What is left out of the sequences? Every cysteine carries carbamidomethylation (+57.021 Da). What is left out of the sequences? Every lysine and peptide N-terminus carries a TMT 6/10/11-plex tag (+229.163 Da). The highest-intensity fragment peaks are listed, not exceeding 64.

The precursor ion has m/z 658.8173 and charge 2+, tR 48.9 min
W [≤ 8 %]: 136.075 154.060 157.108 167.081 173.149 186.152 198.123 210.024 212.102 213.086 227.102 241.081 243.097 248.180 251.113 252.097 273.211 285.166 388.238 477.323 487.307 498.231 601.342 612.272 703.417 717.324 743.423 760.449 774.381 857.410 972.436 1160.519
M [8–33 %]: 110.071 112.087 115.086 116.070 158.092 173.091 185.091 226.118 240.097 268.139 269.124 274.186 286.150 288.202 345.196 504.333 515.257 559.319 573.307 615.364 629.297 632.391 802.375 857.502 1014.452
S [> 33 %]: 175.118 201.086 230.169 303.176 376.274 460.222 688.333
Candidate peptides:
1. DDIDNPDQR [firm]
Elemental formula: C50[13C]4H86N15[15N]O22; Precursor mass error: -0.5 ppm; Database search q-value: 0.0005; Protein: Lysosomal cobalamin transporter ABCD4 (ABCD4, O14678); Position in protein: 137-145; Neutral mass: 1315.620 Da; Order not shown by the fragments: P6-D7
Peak identities: y1 175.118; y2 303.176; y4 515.257; y5 629.297; y7 857.410; y8 972.436; b1 345.196; b2 460.222; b3 573.307; b4 688.333; b5 802.375; b7 1014.452; y1-18 157.108; y1-17 158.092; y2-18 285.166; y2-17 286.150; y4-17 498.231; y5-17 612.272; a5 774.381; internal-PD-28 185.091; internal-NP 212.102; internal-PD 213.086; imm(R-17) 112.087; tag ion 230.169

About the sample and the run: Organism of origin: Homo sapiens. Recorded for this sample: strain: KKU-055; material: biliary tract cancer cells; extract: whole proteome. Proteins were subjected to digestion with trypsin. For these measurements the instrument was Q Exactive.